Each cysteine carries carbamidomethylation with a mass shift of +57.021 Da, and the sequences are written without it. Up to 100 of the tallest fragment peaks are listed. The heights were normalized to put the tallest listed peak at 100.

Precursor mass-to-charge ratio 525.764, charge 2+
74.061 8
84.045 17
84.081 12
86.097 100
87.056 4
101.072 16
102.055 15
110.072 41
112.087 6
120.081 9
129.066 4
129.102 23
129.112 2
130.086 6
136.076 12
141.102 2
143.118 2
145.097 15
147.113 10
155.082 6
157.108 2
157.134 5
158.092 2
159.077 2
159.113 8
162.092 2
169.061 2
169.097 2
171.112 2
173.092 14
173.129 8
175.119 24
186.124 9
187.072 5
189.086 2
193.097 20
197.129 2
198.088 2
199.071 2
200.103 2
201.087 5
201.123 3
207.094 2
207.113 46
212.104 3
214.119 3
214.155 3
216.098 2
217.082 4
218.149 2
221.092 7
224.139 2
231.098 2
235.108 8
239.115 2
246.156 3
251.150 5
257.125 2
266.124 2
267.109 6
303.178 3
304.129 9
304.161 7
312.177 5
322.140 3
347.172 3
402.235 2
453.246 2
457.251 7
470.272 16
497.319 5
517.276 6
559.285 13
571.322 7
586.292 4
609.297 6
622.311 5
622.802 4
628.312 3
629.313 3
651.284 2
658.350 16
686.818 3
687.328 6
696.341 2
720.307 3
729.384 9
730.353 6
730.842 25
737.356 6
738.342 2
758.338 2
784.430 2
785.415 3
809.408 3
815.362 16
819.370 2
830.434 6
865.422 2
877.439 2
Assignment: GYTASTPPTR
Probability: 0.99
Modified residues: none; Molecular formula: C45H71N13O16; Monoisotopic mass: 1049.5142 Da; Bond coverage: 6 of 9; Protein: Lipoprotein (MXAN_0534, Q1DEX0); Protein's organism: Myxococcus xanthus; Measured neutral mass: 1049.513 Da; Order taken from the database: G1-Y2, P7-T9
Ions assigned:
175.119 → y(1)
193.097 → a(2)
658.350 → y(6)
470.272 → y(4)
136.076 → immonium Y
729.384 → y(7)
304.129 → b(3)-H2O
74.061 → immonium T
571.322 → y(5)
221.092 → b(2)
830.434 → y(8)
112.087 → immonium R-NH3
322.140 → b(3)
157.108 → y(1)-H2O
158.092 → y(1)-NH3
453.246 → y(4)-NH3
Likely also present: SFGGDEGGPAR, charge 2, m/z 525.24; its peaks: b(2) 235.108, y(2) 246.156, y(5) 457.251, y(6) 586.292, y(8) 758.338, y(9) 815.362

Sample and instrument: Organism: Myxococcus xanthus DK 1622. Sample conditions: strain: DK1622 derivative. Enzyme used for proteolysis: trypsin. Instrument of acquisition: Q Exactive.